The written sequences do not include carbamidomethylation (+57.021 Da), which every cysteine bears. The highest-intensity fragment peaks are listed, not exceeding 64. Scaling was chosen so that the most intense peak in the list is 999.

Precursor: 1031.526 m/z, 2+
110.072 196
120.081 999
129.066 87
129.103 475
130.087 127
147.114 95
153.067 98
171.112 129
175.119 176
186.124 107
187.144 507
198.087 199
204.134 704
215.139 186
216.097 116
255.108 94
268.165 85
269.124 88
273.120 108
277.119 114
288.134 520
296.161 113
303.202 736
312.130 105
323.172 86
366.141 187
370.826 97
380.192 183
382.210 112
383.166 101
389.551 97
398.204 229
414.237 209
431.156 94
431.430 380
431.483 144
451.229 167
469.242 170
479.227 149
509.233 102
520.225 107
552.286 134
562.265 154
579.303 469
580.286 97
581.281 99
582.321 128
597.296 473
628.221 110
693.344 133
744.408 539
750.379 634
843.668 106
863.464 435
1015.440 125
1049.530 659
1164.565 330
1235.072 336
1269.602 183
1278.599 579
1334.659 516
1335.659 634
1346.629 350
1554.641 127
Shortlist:
- TLGGSQALGLDGEIGNFEVGK [firm, 98%]
Chemical formula: C89H144N24O32; Source protein: Guanine deaminase (GDA, Q9Y2T3); Residues: 373-393; Precursor neutral mass: 2061.037 Da; Residues whose order the peaks leave open: T1-L2, G3-L8, G9-L10, G12-E13, G15-E18
Matched peaks:
110.072 196 none
120.081 999 immonium F
129.066 87 none
129.103 475 y1-18
130.087 127 y1-17
147.114 95 y1
153.067 98 none
171.112 129 LG internal
175.119 176 none
186.124 107 y2-18
187.144 507 a2
198.087 199 SQ-18 internal
204.134 704 y2
215.139 186 b2
216.097 116 SQ internal
255.108 94 GSQ-18 internal
268.165 85 none
269.124 88 none
273.120 108 GSQ internal
277.119 114 FE internal
288.134 520 none
296.161 113 none
303.202 736 y3
312.130 105 none
323.172 86 none
366.141 187 none
370.826 97 none
380.192 183 none
382.210 112 none
383.166 101 none
389.551 97 none
398.204 229 b5-18
414.237 209 y4-18
431.156 94 none
431.430 380 none
431.483 144 none
451.229 167 none
469.242 170 none
479.227 149 none
509.233 102 none
520.225 107 none
552.286 134 none
562.265 154 none
579.303 469 none
580.286 97 none
581.281 99 none
582.321 128 none
597.296 473 b7-18
628.221 110 none
693.344 133 none
744.408 539 none
750.379 634 y7
843.668 106 none
863.464 435 y8
1015.440 125 none
1049.530 659 y10
1164.565 330 y11
1235.072 336 none
1269.602 183 none
1278.599 579 none
1334.659 516 y13
1335.659 634 y13 13C
1346.629 350 none
1554.641 127 none

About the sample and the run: The sample material stems from Homo sapiens. Spectra were acquired by HCD fragmentation.